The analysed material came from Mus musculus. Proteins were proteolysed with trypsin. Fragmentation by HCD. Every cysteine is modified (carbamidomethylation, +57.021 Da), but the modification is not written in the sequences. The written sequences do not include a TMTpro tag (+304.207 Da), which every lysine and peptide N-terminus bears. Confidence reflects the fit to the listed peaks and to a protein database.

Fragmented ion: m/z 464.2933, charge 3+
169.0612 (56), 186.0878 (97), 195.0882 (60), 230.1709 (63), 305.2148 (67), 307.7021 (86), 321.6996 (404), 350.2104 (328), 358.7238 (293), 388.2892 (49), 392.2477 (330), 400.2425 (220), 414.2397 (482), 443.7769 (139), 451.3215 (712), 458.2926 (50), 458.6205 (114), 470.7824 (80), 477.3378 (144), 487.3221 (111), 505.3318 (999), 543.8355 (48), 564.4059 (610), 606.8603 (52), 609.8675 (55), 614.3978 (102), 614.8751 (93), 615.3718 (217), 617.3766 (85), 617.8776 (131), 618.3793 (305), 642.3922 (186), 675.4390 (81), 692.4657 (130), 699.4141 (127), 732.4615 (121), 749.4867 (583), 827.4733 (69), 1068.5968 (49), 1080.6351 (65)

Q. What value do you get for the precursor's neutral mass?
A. It comes to 1389.858 Da, via (m/z − 1.00728) × 3.

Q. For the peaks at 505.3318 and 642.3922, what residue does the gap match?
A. Gap 137.0604: histidine (H), residue mass 137.0589.

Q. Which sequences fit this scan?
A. SLHGQLK
Confidence: 0.99

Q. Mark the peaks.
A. 186.0878 -> GQ internal, 195.0882 -> HG internal, 305.2148 -> whole tag, 321.6996 -> b3++, 350.2104 -> b4++, 392.2477 -> b1, 414.2397 -> b5++, 443.7769 -> y5++, 451.3215 -> y1, 458.2926 -> parent-H2O+++, 458.6205 -> parent-NH3+++, 470.7824 -> b6++, 477.3378 -> a2, 487.3221 -> b2-H2O, 505.3318 -> b2, 564.4059 -> y2, 614.3978 -> a3, 642.3922 -> b3, 675.4390 -> y3-NH3, 692.4657 -> y3, 699.4141 -> b4, 732.4615 -> y4-NH3, 749.4867 -> y4, 827.4733 -> b5

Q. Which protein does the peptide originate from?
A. Ribosome-binding protein 1 (Rrbp1, Q99PL5), residues 1141 to 1147; the same sequence is also encoded elsewhere (other genes: 1).

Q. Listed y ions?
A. y1, y2, y3, y4 and y5.

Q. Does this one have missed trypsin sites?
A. Missed cleavages: none.

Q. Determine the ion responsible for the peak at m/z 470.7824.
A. The annotation at m/z 470.7824 is b6++, which stands for the first 6 residues (SLHGQL), charge 2+.